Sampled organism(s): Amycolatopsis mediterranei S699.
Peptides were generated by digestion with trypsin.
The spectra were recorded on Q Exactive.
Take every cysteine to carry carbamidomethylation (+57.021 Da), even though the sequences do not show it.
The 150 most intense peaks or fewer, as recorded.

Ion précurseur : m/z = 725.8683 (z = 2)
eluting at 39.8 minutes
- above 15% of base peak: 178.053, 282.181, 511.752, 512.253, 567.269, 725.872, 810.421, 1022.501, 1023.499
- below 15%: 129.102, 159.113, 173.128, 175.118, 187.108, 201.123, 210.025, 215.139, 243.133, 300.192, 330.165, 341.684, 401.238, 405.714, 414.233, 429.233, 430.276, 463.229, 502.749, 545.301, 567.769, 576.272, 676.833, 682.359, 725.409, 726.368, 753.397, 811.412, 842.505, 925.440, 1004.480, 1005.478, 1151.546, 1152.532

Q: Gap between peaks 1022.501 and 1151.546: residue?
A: The interval measures 129.045 and matches glutamate (E), residue mass 129.043.

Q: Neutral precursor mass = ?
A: Evaluating 2 × (m/z − 1.00728) gives 1449.722 Da.

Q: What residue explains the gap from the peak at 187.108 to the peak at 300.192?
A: Peak-to-peak difference 113.084; matches leucine or isoleucine (L/I), residue mass 113.084.

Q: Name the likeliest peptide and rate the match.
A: VSIEPDGAHDLAAR, confident

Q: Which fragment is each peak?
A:
y10: 1022.50
y10^2+: 511.75
b3-H2O: 282.18
y11-H2O^2+: 567.27
y10 M+1: 1023.50
y8: 810.42
y10^2+ M+1: 512.25
y11: 1151.55
internal IE: 243.13
y6: 682.36
b2: 187.11
internal SIE: 330.17
y9: 925.44
internal SI: 201.12
y4: 430.28
internal SI-CO: 173.13
y8^2+: 405.71
y11-H2O^2+ M+1: 567.77
y1: 175.12
a4: 401.24
y5: 545.30
y11^2+: 576.27
b3: 300.19
b4: 429.23
y10-NH3: 1005.48
y10-H2O^2+: 502.75
internal IE-CO: 215.14
y9^2+: 463.23
a2: 159.11
y7: 753.40
y10-H2O: 1004.48

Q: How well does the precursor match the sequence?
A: With a calculated m/z of 725.8679, the error comes to +0.6 ppm.

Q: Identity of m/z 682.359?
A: The identity of the m/z 682.359 peak is y6: the last 6 residues (HDLAAR), charge 1+.

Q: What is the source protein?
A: Pyridoxamine 5'-phosphate oxidase (RAM_14620, A0A9R0NVI1), residues 81 to 94.

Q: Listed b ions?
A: b2, b3 and b4.